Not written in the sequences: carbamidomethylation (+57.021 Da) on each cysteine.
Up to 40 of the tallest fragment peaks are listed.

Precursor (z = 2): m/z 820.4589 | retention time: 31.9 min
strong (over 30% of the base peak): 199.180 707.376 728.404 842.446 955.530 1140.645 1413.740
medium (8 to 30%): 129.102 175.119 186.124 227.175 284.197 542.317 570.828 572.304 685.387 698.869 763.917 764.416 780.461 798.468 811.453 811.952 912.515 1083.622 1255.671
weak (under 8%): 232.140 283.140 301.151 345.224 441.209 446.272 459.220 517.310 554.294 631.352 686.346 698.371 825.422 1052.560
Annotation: 175.119 y1, 186.124 int GK, 199.180 a2, 227.175 b2, 232.140 y2, 283.140 int PNA, 284.197 b3, 301.151 int DGK, 345.224 y3, 446.272 y4, 517.310 y5, 542.317 y10++, 554.294 int PNATLG, 570.828 y11++, 631.352 y6, 685.387 b7, 698.371 y14-H2O++, 698.869 y14-NH3++, 707.376 y14++, 728.404 y7, 763.917 y15++, 764.416 y15++ isotope, 780.461 b8-H2O, 798.468 b8, 811.453 prec-H2O++, 811.952 prec-NH3++, 825.422 y8-NH3, 842.446 y8, 912.515 b9, 955.530 y9, 1083.622 y10, 1140.645 y11, 1255.671 y12, 1413.740 y14
Peptide candidates:
1. LIGTDGKLNPNATLGR: 99%
Chemical formula: C70H122N22O23
Calculated mass: 1638.9053 Da
Cleavages seen: 15 of 15
Precursor neutral mass: 1638.903 Da
Residues whose order the peaks leave open: none

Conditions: In terms of species, the sample is from Prevotella intermedia ATCC 25611 = DSM 20706. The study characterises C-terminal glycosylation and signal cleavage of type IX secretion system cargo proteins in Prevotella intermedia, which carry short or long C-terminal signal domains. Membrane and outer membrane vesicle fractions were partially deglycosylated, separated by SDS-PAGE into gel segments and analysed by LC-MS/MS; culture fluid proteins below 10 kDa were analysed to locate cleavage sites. Experimental condition: strain: ATCC 25611; medium: brain-heart infusion and tryptic soy broth with hemin, vitamin K and cysteine; time: 24 h growth. The protease here was trypsin. Instrument for these spectra: Orbitrap Fusion Lumos.